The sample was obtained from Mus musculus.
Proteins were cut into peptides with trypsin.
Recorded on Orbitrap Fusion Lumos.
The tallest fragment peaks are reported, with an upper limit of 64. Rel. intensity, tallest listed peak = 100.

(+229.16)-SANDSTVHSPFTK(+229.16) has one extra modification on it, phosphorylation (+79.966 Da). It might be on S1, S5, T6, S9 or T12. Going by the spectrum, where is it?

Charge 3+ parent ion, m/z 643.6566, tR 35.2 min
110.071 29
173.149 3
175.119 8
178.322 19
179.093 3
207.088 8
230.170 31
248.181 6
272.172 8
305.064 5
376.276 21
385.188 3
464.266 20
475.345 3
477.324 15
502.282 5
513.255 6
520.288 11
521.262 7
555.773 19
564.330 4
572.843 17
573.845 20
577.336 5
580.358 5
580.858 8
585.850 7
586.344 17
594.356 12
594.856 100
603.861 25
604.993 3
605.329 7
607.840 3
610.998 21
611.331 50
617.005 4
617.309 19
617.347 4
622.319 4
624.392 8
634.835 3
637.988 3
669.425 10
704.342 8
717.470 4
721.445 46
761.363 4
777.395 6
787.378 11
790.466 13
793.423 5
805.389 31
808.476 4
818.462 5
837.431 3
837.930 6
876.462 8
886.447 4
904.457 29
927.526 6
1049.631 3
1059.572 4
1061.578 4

Modified at S9: (+229.16)-SANDSTVHS(+79.97)PFTK(+229.16). b8(2+) at 521.262, b6 at 805.389 and b7 at 904.457 can be explained by S9 but not by T6. Ion(s) y2 at 477.324, y3 at 624.392 and y4 at 721.445: match for S9, no match for T12. The ion evidence from b5 at 704.342, b6 at 805.389 and b7 at 904.457 matches a modified S9 and not a modification on S5.

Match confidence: 99%
Peak labels: 110.071 (imm. H) | 230.170 (cleaved tag) | 305.064 (internal HS(+79.97)) | 376.276 (y1) | 464.266 (y6-98(2+)) | 477.324 (y2) | 502.282 (b3) | 513.255 (y6(2+)) | 521.262 (b8(2+)) | 555.773 (b9-98(2+)) | 564.330 (y8-98(2+)) | 607.840 (y9-98(2+)) | 610.998 (parent-98(3+)) | 617.309 (b4) | 624.392 (y3) | 704.342 (b5) | 721.445 (y4) | 777.395 (a6) | 787.378 (b6-18) | 790.466 (y5-98) | 805.389 (b6) | 876.462 (a7) | 886.447 (b7-18) | 904.457 (b7) | 927.526 (y6-98)